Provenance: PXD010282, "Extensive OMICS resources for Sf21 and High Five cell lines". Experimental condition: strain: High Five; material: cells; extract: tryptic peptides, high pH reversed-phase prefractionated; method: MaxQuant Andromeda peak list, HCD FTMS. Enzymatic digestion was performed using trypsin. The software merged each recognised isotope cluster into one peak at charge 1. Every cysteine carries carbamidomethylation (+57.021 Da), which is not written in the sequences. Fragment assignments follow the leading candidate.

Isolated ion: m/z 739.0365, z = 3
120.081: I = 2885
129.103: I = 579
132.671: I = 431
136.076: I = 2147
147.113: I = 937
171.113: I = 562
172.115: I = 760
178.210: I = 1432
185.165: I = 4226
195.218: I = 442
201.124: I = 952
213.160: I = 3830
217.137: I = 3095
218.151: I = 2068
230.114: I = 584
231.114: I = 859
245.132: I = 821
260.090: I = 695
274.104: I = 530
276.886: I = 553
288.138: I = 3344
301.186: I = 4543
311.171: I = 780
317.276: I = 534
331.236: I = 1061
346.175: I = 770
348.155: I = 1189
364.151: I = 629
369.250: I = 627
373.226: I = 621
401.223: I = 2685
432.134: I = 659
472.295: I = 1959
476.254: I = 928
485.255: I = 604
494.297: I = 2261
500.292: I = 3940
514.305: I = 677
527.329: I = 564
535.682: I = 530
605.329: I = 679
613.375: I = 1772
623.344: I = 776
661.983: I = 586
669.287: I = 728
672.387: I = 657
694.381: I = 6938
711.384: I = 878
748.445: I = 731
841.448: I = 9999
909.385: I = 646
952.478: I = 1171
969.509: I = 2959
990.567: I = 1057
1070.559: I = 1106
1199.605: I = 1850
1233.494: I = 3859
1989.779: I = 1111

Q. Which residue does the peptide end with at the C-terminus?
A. Lysine, K.

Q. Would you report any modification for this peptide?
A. No.

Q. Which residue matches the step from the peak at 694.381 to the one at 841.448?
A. A difference of 147.067 is observed; it matches phenylalanine (F), residue mass 147.068.

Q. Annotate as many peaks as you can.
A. [(120.081, "Imm-F"), (129.103, "y1-H2O"), (136.076, "Imm-Y"), (147.113, "y1"), (171.113, "internal IG"), (185.165, "a2"), (201.124, "y2-NH3"), (213.160, "b2"), (218.151, "y2"), (230.114, "internal TQ"), (260.090, "internal GDS"), (274.104, "internal GDT"), (288.138, "internal VMG"), (331.236, "y3"), (348.155, "internal FAE"), (364.151, "internal AEY"), (373.226, "a4"), (401.223, "b4"), (472.295, "a5"), (476.254, "y8-H2O²⁺"), (485.255, "y8²⁺"), (494.297, "y4"), (500.292, "b5"), (605.329, "y5-H2O"), (613.375, "b6"), (623.344, "y5"), (694.381, "y6"), (841.448, "y7"), (952.478, "y8-NH3"), (969.509, "y8"), (1070.559, "y9")]

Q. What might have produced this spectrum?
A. LVMGVIGDSGDTTQFAEYIAK
Match probability: 99%

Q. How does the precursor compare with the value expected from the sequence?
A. That is an error of -0.1 ppm, since the calculated m/z is 739.0366.